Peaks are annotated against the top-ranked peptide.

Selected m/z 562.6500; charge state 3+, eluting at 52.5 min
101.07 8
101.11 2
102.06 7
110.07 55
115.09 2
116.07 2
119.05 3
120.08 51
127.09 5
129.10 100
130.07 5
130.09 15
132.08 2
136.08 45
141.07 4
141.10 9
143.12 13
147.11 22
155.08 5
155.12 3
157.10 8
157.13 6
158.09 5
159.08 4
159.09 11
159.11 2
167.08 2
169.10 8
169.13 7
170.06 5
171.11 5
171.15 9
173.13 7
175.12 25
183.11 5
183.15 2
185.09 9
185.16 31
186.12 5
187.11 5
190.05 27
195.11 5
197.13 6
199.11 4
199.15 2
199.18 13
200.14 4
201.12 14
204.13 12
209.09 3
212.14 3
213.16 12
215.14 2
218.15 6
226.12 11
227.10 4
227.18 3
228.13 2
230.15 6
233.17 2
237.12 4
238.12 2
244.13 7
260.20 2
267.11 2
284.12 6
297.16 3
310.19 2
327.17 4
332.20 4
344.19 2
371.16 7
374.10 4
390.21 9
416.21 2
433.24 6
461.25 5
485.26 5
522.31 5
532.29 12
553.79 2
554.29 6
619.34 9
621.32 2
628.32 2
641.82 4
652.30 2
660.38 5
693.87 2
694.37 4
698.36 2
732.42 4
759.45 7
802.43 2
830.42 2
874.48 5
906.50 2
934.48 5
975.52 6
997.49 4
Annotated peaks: {"imm(K)": 101.11, "y1-H2O": 129.10, "y1-NH3": 130.09, "y1": 147.11, "imm(W)": 159.09, "a2": 185.16, "y2-H2O": 186.12, "y2-NH3": 187.11, "y2": 204.13, "b2": 213.16, "y3": 390.21, "y4": 461.25, "y5": 532.29, "y6": 660.38, "y13²⁺": 693.87, "b7-NH3": 694.37, "y7": 759.45, "y8": 874.48, "y9": 975.52}
Call: VLSPADKTN(+0.98)VKAAWGK - good, 90%
Monoisotopic mass: 1684.9148 Da | Error: +7.9 ppm | Neutral mass: 1684.928 Da | Order not fixed by the main ion series: V1-L2, P4-K7

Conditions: This sample is of Homo sapiens origin. Sample conditions: material: peripheral blood mononuclear cells; treatment: untreated control; extract: cytoplasmic proteins; method: LC-MS/MS, Q Exactive. The protein sample was treated with trypsin for digestion. These are HCD spectra.